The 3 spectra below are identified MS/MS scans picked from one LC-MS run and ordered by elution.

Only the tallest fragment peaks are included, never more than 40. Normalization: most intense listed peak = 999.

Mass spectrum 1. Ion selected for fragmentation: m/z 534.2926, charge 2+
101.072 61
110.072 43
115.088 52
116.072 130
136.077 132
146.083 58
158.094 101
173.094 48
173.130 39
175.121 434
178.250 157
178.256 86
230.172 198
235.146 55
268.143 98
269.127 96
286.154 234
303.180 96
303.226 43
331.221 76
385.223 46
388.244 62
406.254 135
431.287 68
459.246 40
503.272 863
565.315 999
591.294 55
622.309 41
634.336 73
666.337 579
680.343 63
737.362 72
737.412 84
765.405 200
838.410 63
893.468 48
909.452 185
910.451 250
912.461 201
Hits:
#1 (tmt)-TGN(deam)YVQR 99%
Error: +9.0 ppm
Share of listed intensity explained: 69%
Fragment ions: 175.121 -> y1 | 303.180 -> y2 | 565.315 -> y4 | 680.343 -> y5 | 737.362 -> y6 | 331.221 -> b1 | 388.244 -> b2 | 503.272 -> b3 | 666.337 -> b4 | 765.405 -> b5 | 893.468 -> b6 | 158.094 -> y1-NH3 | 286.154 -> y2-NH3 | 385.223 -> y3-NH3 | 303.226 -> a1 | 737.412 -> a5 | 101.072 -> Q immonium | 136.077 -> Y immonium | 230.172 -> intact tag

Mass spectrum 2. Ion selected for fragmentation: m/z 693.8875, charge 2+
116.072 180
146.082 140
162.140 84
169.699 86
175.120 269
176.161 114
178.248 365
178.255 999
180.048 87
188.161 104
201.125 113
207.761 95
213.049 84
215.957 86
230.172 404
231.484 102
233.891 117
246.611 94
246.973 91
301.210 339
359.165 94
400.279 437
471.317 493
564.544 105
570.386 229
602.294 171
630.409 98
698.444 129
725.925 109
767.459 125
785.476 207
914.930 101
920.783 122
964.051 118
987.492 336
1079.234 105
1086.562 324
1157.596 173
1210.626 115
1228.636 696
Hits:
#1 (tmt)-AVAVQSPGSGER 99%
Error: +10.0 ppm
Share of listed intensity explained: 40%
Termini: one end was not made by the enzyme
Fragment ions: 175.120 -> y1 | 602.294 -> y6 | 987.492 -> y10 | 1086.562 -> y11 | 301.210 -> b1 | 400.279 -> b2 | 471.317 -> b3 | 570.386 -> b4 | 698.444 -> b5 | 785.476 -> b6 | 230.172 -> intact tag

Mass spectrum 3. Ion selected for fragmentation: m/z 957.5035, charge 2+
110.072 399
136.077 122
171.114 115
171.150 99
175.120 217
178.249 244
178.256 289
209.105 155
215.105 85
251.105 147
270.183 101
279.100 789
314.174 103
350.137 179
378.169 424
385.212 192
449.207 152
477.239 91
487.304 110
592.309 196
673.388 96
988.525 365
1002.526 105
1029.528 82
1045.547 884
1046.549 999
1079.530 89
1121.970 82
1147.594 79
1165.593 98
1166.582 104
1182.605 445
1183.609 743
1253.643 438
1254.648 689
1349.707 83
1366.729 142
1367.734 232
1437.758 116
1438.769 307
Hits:
#1 YDVVALAHGGGTTGQAGALR 99%
Error: +8.8 ppm
Share of listed intensity explained: 65%
Fragment ions: 175.120 -> y1 | 487.304 -> y5 | 988.525 -> y11 | 1045.547 -> y12 | 1182.605 -> y13 | 1253.643 -> y14 | 1366.729 -> y15 | 1437.758 -> y16 | 279.100 -> b2 | 378.169 -> b3 | 477.239 -> b4 | 1349.707 -> y15-NH3 | 251.105 -> a2 | 171.114 -> internal-VA | 209.105 -> internal-AH | 215.105 -> internal-DV | 270.183 -> internal-VVA | 314.174 -> internal-DVV | 385.212 -> internal-DVVA | 110.072 -> H immonium | 136.077 -> Y immonium | 1046.549 -> y12+i | 1367.734 -> y15+i

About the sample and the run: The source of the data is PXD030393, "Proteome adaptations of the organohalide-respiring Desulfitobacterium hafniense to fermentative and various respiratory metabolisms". Species: Desulfitobacterium hafniense DCB-2. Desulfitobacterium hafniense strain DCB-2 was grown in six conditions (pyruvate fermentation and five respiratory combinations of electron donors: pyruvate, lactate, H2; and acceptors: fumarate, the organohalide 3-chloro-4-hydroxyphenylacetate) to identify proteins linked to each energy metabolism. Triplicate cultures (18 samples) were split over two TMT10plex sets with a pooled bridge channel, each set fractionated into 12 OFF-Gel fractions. Experimental condition: strain: DCB-2; material: cells; extract: OFF-Gel peptide fraction; fraction: 08. Proteins were subjected to digestion with trypsin. Instrument: Orbitrap Fusion Lumos, HCD.